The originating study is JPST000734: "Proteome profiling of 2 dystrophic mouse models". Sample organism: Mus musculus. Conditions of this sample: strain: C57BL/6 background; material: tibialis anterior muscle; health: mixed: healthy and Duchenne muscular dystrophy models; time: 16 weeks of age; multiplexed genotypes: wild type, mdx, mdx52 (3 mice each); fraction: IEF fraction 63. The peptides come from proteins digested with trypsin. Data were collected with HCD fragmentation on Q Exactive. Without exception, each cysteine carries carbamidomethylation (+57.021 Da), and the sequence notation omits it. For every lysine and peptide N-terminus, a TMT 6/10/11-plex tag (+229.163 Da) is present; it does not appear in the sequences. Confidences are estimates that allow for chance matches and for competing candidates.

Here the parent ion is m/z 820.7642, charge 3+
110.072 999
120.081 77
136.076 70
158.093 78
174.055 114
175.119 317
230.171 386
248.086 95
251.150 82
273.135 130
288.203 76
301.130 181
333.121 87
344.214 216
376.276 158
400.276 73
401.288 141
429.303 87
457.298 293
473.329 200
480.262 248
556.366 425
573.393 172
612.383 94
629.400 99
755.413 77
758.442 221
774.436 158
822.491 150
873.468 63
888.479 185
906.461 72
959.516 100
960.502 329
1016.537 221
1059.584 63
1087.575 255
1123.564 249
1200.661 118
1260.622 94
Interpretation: NLVW[+31.9898]NAGALHYSDEVEIIR (confidence 90%)
Mods: dioxidation on W4; Molecular formula: C107[13C]4H171N28[15N]O34; Explained intensity: 79%; Cleavages seen: 17 of 18; Protein: Collagen alpha-1(VI) chain (Col6a1, Q04857); Precursor neutral mass: 2459.271 Da; Residues the ladder does not order: V15-E16
Identified fragments: 175.12 y1; 288.20 y2; 401.29 y3; 629.40 y5; 758.44 y6; 873.47 y7; 960.50 y8; 1123.56 y9; 1260.62 y10; 344.21 b1; 457.30 b2; 556.37 b3; 774.44 b4; 888.48 b5; 959.52 b6; 1016.54 b7; 1087.58 b8; 1200.66 b9; 158.09 y1-NH3; 429.30 a2; 1059.58 a8; 251.15 internal-LH; 273.14 internal-HY-CO; 301.13 internal-HY; 333.12 internal-W[+31.9898]N; 110.07 imm. H; 136.08 imm. Y; 230.17 whole tag